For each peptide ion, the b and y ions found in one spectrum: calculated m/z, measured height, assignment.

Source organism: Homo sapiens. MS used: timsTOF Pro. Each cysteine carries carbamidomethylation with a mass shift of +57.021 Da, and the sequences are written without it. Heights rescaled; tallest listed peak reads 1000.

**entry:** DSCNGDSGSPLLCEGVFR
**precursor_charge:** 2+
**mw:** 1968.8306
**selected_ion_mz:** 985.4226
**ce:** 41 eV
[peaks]
1) 322.187 | 632 y2
2) 477.140 | 512 b4
3) 478.277 | 471 y4
4) 534.161 | 362 b5
5) 607.320 | 1000 y5
6) 649.188 | 799 b6
7) 736.220 | 138 b7
8) 767.350 | 558 y6
9) 793.242 | 356 b8
10) 880.274 | 310 b9
11) 880.435 | 385 y7
12) 1090.571 | 483 y9
13) 1177.603 | 103 y10
14) 1203.495 | 293 b12
15) 1234.625 | 356 y11
16) 1321.657 | 351 y12

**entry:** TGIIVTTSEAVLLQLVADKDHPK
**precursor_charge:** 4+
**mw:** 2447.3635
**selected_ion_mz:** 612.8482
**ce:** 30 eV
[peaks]
1) 244.166 | 916 y2
2) 272.160 | 587 b3
3) 455.243 | 614 y8++
4) 511.785 | 534 y9++
5) 575.814 | 545 y10++
6) 585.361 | 1000 b6
7) 624.346 | 508 y5
8) 688.898 | 180 y12++
9) 738.433 | 471 y13++
10) 773.951 | 428 y14++
11) 810.410 | 249 y7
12) 881.989 | 587 y16++
13) 909.479 | 185 y8
14) 1022.563 | 222 y9

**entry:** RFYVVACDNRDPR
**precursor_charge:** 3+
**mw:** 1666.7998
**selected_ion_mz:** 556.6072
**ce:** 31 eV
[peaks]
1) 272.154 | 257 y4++
2) 272.172 | 804 y2
3) 467.240 | 182 b3
4) 566.309 | 196 b4
5) 641.311 | 295 b10++
6) 665.377 | 204 b5
7) 698.825 | 1000 b11++
8) 736.414 | 322 b6
9) 1011.472 | 201 b8
10) 1125.515 | 333 b9

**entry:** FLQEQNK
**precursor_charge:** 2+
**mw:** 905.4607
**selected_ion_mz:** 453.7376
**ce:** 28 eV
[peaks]
1) 261.156 | 139 y2
2) 261.160 | 76 b2
3) 389.214 | 168 y3
4) 389.218 | 59 b3
5) 518.257 | 27 y4
6) 518.261 | 42 b4
7) 646.315 | 1000 y5
8) 646.320 | 1000 b5
9) 759.400 | 563 y6
10) 760.362 | 12 b6

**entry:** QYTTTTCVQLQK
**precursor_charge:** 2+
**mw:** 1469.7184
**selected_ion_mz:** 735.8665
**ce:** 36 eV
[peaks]
1) 388.255 | 614 y3
2) 516.314 | 772 y4
3) 876.461 | 634 y7
4) 955.419 | 297 b8
5) 977.508 | 1000 y8
6) 1078.556 | 723 y9

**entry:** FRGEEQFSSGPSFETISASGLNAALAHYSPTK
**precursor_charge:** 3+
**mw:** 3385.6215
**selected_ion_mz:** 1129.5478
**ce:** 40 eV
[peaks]
1) 643.349 | 897 y12++
2) 728.828 | 875 b13++
3) 803.405 | 537 y7
4) 900.415 | 596 b16++
5) 1058.563 | 191 y10
6) 1068.474 | 809 b9
7) 1131.574 | 1000 y22++
8) 1236.077 | 809 b24++
9) 1309.581 | 985 b12
10) 1429.743 | 338 y14
11) 1456.649 | 279 b13
12) 1700.897 | 243 y17

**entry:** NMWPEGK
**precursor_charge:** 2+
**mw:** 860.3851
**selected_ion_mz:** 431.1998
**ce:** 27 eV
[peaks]
1) 246.091 | 275 b2
2) 333.177 | 588 y3
3) 430.230 | 641 y4
4) 616.309 | 1000 y5
5) 747.349 | 908 y6

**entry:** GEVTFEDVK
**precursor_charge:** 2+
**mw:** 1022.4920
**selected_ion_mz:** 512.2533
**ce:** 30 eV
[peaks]
1) 286.140 | 348 b3
2) 361.208 | 370 y3
3) 490.251 | 1000 y4
4) 637.319 | 494 y5
5) 738.367 | 795 y6
6) 837.435 | 242 y7

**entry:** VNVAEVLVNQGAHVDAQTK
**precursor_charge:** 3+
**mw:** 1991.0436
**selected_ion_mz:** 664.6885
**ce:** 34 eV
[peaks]
1) 313.187 | 624 b3
2) 376.219 | 682 y3
3) 384.224 | 497 b4
4) 447.256 | 630 y4
5) 584.789 | 1000 y11++
6) 634.323 | 529 y12++
7) 661.352 | 471 y6
8) 690.865 | 701 y13++
9) 740.399 | 854 y14++
10) 798.410 | 293 y7
11) 804.921 | 542 y15++
12) 824.488 | 191 b8
13) 840.439 | 522 y16++
14) 889.973 | 790 y17++
15) 926.469 | 624 y9
16) 946.995 | 401 y18++
17) 1054.528 | 236 y10
18) 1168.571 | 599 y11

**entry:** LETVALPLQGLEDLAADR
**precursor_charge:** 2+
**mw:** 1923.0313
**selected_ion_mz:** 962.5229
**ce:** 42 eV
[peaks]
1) 344.182 | 1000 b3
2) 514.287 | 548 b5
3) 627.371 | 911 b6
4) 1297.675 | 298 y12
5) 1410.759 | 395 y13

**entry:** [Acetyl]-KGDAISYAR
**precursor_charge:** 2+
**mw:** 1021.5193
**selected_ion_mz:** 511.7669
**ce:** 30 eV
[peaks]
1) 409.219 | 657 y3
2) 414.198 | 849 b4
3) 496.251 | 1000 y4
4) 527.282 | 448 b5
5) 609.336 | 500 y5
6) 680.373 | 535 y6
7) 777.378 | 360 b7
8) 795.400 | 512 y7

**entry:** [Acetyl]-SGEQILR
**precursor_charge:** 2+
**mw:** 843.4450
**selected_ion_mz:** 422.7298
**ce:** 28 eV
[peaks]
1) 288.203 | 705 y2
2) 401.287 | 242 y3
3) 529.346 | 984 y4
4) 658.388 | 1000 y5
5) 715.410 | 479 y6